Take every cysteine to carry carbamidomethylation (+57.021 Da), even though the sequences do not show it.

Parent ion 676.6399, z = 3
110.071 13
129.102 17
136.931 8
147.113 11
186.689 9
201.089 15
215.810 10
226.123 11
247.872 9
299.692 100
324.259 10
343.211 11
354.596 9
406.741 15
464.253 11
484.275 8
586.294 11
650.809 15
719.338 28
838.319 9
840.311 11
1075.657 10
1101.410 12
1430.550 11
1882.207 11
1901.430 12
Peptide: EAENFHEEDDVDVRPAR (firm)
Modifications: none; Error: -0.1 ppm; Share of listed intensity explained: 64%; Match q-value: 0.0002; Protein: Nexilin (NEXN, Q0ZGT2); Protein positions: 485-501; Precursor neutral mass: 2026.898 Da; Stretches of unproven order: E1-A2, E3-F5, E8-D9, V11-D12, V13-R14, P15-R17
Fragment matches: {"Imm-H": 110.071, "b2": 201.089, "y5²⁺": 299.692, "y3": 343.211, "y7²⁺": 406.741, "y8²⁺": 464.253, "y10²⁺": 586.294, "y11²⁺": 650.809, "y12²⁺": 719.338, "b7-NH3": 840.311, "b9": 1101.410, "b12": 1430.550}

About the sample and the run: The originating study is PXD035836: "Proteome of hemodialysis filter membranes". Species of origin: Homo sapiens. Sample details: material: hemodialysis membrane eluate; clinical group: end stage renal disease; treatment: hemodialysis; extract: chaotropic buffer elution; time: day 9; method: Orbitrap Exploris 480 with FAIMS. Protease used: trypsin. The technique used to fragment the peptides was HCD.